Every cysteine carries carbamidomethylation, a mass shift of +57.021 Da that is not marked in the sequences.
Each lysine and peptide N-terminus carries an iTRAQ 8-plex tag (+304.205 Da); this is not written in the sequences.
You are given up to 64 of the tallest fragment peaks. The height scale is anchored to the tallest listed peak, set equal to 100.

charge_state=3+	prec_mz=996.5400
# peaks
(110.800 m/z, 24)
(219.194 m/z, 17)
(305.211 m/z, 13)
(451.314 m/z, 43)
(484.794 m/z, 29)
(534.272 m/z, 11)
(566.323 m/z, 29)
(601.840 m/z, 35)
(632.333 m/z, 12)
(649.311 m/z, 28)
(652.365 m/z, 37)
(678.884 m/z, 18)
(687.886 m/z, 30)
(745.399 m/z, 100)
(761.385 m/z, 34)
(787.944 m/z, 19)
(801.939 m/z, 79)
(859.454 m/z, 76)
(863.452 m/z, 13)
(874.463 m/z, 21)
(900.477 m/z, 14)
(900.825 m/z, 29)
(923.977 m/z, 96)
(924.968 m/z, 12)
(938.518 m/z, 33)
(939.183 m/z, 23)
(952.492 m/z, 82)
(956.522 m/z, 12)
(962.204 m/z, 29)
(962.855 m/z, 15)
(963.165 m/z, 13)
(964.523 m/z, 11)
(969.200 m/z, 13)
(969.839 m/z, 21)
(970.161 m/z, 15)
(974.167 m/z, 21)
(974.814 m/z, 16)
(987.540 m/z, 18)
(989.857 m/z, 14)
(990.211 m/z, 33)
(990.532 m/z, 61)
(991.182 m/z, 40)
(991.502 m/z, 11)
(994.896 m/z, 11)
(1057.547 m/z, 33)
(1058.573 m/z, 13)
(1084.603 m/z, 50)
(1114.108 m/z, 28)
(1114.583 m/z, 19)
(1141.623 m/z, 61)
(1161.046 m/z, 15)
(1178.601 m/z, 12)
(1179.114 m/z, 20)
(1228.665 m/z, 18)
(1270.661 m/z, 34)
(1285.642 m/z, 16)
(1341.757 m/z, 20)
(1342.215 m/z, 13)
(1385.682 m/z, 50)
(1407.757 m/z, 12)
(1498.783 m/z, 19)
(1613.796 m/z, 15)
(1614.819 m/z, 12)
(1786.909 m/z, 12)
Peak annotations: tag ion at 305.211, b7++ at 484.794, b8++ at 566.323, b9++ at 601.840, y5+ at 632.333, b10++ at 652.365, b11-H2O++ at 678.884, b11++ at 687.886, b12++ at 745.399, y6+ at 761.385, b13++ at 801.939, b14++ at 859.454, y7+ at 874.463, b15++ at 923.977, b16++ at 952.492, y8+ at 987.540, precursor-H2O+++ at 990.532, b18++ at 1057.547, y9+ at 1084.603, b19++ at 1114.108, y10+ at 1141.623, b20++ at 1178.601, y11+ at 1270.661, y24++ at 1285.642, y12+ at 1385.682, y13+ at 1498.783, y14+ at 1613.796
Suggested sequence: LIGATAHYATADLDEGPIIEQDITR, 90%
Mods: only the fixed ones | Chemical formula: C124[13C]7H211N34[15N]O44 | Error: +14.3 ppm | Share of listed intensity explained: 61% | Observed mass: 2986.598 Da | Order taken from the database: I2-H7, Q21-R25

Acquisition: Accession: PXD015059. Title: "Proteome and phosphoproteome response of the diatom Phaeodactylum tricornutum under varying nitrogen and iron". The biological material was derived from Phaeodactylum tricornutum. Conditions of this sample: material: cells. Cleavage enzyme: trypsin. Data acquired on LTQ Orbitrap Velos.